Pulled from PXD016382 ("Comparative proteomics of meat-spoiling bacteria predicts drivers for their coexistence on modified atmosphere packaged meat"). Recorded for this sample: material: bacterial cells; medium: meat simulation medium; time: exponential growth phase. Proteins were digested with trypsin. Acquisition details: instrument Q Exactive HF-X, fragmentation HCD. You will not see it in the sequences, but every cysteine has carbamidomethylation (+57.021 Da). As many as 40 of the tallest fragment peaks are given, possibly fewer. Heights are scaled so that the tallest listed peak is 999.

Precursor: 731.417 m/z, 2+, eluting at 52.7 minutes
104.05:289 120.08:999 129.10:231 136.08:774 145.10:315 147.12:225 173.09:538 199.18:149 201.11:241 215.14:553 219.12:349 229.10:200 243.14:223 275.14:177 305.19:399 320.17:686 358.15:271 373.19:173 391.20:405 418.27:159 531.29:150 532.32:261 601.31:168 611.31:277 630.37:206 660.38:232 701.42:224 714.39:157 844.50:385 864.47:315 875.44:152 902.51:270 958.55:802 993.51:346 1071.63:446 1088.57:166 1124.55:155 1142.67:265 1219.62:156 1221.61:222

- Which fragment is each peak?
  imm F at 120.08, y1-H2O at 129.10, a2 at 145.10, y1 at 147.12, b2 at 173.09, AF internal at 219.12, y3 at 305.19, b3 at 320.17, b4-H2O at 373.19, b4 at 391.20, y4 at 418.27, y5 at 532.32, b6-NH3 at 601.31, y6 at 660.38, b7-NH3 at 714.39, y8 at 844.50, y9 at 958.55, y10 at 1071.63, y11 at 1142.67

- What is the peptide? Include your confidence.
  1. TAFALNIAQNIGTK: 99%
Further peaks fit a co-eluting peptide: ELPMEYAVELNR/2 at m/z 732.38, with b2 at 243.14, y4 at 531.29, y5 at 630.37, y7 at 864.47, y8 at 993.51, y9 at 1124.55, y10 at 1221.61